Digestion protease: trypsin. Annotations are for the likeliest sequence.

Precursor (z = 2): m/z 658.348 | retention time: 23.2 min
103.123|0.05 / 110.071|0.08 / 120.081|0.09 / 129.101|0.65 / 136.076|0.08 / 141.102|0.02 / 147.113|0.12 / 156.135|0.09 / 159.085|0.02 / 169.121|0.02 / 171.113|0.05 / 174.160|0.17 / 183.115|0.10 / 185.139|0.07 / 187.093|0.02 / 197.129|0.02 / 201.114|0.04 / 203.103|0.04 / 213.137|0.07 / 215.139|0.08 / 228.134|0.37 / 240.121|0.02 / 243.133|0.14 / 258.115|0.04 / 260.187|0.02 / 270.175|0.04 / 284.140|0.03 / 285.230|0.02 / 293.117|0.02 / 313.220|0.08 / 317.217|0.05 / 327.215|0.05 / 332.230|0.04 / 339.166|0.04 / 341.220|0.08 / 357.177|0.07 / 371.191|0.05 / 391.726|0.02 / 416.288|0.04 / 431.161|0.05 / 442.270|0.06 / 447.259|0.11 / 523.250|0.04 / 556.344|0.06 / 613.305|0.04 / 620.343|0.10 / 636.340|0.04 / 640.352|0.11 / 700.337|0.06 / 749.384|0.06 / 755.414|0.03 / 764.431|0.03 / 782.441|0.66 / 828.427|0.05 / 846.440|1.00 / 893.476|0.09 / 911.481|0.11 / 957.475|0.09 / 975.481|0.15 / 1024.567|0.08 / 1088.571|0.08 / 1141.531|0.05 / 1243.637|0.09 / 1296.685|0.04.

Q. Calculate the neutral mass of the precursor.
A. (m/z − 1.00728) × 2 = 1314.681 Da.

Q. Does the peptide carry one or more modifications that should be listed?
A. Yes. Modification list: oxidation on M9.

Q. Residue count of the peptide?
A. 13 residues in total.

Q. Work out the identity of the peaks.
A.
- y1 +K, 147.113
- y3 +GI, 317.217
- y4 +V, 416.288
- y6 +GM(ox), 620.343
- y7 +E, 749.384
- y8 +P, 846.440
- y9 +E, 975.481
- y10 +L, 1088.571
- b3 +AGV, 228.134
- b4 +L, 341.220
- y1-18, 129.101
- y6-64, 556.344
- y8-64, 782.441
- y8-18, 828.427
- y9-64, 911.481
- y9-18, 957.475
- y10-64, 1024.567
- PEGM(ox) internal, 431.161

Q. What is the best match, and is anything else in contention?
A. AGVLEPEGM(ox)VGIK - 99%

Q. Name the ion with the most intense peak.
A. The ion observed at m/z 846.440 is y8. It represents the last 8 residues (PEGMVGIK), charge 1+.

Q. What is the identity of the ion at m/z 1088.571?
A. The signal at m/z 1088.571 is annotated y10: the last 10 residues (LEPEGMVGIK), charge 1+.